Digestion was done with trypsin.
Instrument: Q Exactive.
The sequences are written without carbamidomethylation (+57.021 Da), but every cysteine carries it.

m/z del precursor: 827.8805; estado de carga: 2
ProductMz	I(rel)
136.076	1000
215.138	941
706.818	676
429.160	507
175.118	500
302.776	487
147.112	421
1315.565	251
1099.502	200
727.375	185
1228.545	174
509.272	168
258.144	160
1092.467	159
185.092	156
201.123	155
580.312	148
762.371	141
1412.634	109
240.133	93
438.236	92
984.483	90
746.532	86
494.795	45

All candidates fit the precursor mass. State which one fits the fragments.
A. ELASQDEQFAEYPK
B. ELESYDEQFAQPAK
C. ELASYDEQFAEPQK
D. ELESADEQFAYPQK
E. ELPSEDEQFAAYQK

Choice E (ELPSEDEQFAAYQK). Match counts for b and y ions: 3 for A, 3 for B, 3 for C, 3 for D and 11 for E.

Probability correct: 99%
Ion assignments: Imm-Y at 136.076 | y1 at 147.112 | int. PS at 185.092 | a2 at 215.138 | y2-17 at 258.144 | int. PSED at 429.160 | y3 at 438.236 | y4 at 509.272 | y5 at 580.312 | y12^2+ at 706.818 | y6 at 727.375 | y8 at 984.483 | y9 at 1099.502 | y10 at 1228.545 | y11 at 1315.565 | y12 at 1412.634